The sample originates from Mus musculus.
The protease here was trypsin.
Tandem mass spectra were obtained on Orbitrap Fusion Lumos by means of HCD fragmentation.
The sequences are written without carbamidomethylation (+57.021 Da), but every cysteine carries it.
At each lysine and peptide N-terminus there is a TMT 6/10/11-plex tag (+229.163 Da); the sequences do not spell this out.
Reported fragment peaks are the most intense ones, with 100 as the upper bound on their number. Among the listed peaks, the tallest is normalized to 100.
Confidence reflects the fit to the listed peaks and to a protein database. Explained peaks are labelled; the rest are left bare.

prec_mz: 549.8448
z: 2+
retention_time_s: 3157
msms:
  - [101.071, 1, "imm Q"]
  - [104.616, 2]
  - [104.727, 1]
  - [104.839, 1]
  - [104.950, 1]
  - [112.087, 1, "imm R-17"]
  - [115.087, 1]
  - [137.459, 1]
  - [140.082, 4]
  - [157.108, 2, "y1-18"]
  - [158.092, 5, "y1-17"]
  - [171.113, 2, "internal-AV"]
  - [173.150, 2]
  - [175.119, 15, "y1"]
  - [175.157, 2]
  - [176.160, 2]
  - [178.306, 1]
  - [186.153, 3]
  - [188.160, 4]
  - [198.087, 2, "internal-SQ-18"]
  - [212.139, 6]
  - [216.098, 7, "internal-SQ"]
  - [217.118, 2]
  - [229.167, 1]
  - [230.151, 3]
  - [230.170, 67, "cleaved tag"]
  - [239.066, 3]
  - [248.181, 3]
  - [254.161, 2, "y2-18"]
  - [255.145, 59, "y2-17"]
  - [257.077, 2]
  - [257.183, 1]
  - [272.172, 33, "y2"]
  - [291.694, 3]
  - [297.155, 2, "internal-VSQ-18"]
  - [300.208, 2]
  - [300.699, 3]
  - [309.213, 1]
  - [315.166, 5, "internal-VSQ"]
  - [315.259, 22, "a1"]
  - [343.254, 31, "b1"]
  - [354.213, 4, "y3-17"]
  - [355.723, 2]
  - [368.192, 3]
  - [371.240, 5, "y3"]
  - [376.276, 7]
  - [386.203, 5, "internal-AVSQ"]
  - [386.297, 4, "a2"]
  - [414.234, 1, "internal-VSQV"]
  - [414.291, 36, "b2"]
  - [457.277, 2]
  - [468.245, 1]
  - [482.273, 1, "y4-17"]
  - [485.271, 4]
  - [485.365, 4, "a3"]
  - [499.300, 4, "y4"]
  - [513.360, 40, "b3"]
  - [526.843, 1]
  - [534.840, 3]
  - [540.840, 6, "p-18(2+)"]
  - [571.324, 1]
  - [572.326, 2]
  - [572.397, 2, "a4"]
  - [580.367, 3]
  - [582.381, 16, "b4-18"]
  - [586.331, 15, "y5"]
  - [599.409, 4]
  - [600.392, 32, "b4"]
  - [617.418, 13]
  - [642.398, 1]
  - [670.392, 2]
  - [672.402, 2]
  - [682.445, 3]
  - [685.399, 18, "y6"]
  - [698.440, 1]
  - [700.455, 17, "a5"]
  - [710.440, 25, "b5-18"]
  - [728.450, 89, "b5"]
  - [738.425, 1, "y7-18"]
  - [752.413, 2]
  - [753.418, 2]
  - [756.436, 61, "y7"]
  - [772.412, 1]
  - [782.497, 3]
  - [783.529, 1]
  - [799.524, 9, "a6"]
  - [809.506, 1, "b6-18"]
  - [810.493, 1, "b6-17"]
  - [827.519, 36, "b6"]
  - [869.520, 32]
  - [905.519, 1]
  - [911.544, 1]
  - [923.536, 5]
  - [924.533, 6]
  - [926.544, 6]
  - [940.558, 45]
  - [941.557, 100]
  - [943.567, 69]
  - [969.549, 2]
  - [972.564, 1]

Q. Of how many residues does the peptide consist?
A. It contains 8 residues.

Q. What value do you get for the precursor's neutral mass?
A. M = (m/z − 1.00728) × 2 = 1097.675 Da.

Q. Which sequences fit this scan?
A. LAVSQVPR
Confidence: 0.99

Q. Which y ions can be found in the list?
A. y1, y2, y3, y4, y5, y6 and y7.

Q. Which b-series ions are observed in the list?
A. b1, b2, b3, b4, b5 and b6.

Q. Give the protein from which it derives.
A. Transketolase (Tkt, P40142), residues 587 to 594.